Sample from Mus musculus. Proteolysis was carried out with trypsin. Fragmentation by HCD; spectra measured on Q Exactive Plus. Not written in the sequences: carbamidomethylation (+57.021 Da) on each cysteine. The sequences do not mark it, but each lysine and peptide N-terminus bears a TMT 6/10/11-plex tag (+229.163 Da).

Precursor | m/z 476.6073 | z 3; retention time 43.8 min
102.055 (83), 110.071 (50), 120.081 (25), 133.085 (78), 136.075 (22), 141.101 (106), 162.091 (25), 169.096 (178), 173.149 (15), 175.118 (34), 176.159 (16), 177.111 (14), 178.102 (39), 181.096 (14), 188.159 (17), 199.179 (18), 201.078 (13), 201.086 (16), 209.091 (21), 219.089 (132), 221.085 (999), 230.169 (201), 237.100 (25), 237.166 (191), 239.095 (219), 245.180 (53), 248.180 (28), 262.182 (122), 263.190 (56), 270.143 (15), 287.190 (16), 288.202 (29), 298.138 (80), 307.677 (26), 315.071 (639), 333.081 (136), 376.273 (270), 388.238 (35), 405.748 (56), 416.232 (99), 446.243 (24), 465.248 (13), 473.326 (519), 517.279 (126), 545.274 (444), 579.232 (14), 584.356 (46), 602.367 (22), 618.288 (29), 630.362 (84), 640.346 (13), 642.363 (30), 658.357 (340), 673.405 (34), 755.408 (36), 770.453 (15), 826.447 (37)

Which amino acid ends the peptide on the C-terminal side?
That is lysine (K).

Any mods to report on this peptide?
The answer is no.

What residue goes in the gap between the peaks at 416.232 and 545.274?
A gap of 129.042 fits glutamate (E), residue mass 129.043.

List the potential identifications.
GEELPAEPK (99%)

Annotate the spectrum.
| m/z | ion |
|---|---|
| 376.273 | y1 |
| 473.326 | y2 |
| 237.166 | y2^2+ |
| 602.367 | y3 |
| 673.405 | y4 |
| 770.453 | y5 |
| 287.190 | b1 |
| 416.232 | b2 |
| 545.274 | b3 |
| 658.357 | b4 |
| 755.408 | b5 |
| 826.447 | b6 |
| 584.356 | y3-H2O |
| 640.346 | b4-H2O |
| 388.238 | a2 |
| 517.279 | a3 |
| 630.362 | a4 |
| 298.138 | internal-PAE |
| 102.055 | Imm-E |
| 230.169 | tag ion |